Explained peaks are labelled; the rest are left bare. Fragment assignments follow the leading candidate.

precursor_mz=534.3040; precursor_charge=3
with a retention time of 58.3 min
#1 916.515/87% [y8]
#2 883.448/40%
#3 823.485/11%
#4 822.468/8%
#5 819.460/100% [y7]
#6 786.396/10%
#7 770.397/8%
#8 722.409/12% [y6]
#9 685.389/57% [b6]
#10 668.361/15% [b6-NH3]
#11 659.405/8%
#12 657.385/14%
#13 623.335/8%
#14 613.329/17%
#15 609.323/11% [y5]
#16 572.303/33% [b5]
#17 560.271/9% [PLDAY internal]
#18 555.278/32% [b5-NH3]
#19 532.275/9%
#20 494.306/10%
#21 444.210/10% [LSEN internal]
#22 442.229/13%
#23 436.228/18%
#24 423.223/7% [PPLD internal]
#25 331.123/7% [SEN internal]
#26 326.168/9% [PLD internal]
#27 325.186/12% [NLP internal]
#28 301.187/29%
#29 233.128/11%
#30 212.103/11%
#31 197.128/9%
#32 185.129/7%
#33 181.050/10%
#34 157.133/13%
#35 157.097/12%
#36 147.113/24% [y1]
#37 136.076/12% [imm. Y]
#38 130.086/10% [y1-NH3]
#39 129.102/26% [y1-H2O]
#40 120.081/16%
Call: KLSENLPPLDAYLK
Estimated probability: 0.99
PTMs: none
Precursor mass error: +1.8 ppm
Share of listed intensity explained: 62%
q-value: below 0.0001
Protein: Alpha-actinin (SMACR_02191, A0A8S8ZRK7)
Taxon: Sordaria macrospora
Neutral mass: 1599.890 Da
Order not shown by the fragments: K1-N5, D10-L13

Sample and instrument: Taxon: Sordaria macrospora. Sample details: strain: R19027 (wild type); genotype: wild type; genome: PRJNA391581; material: mycelium; time: 7 days; medium: BMM liquid medium; method: trypsin digestion, pH 8. Digestion protease: trypsin.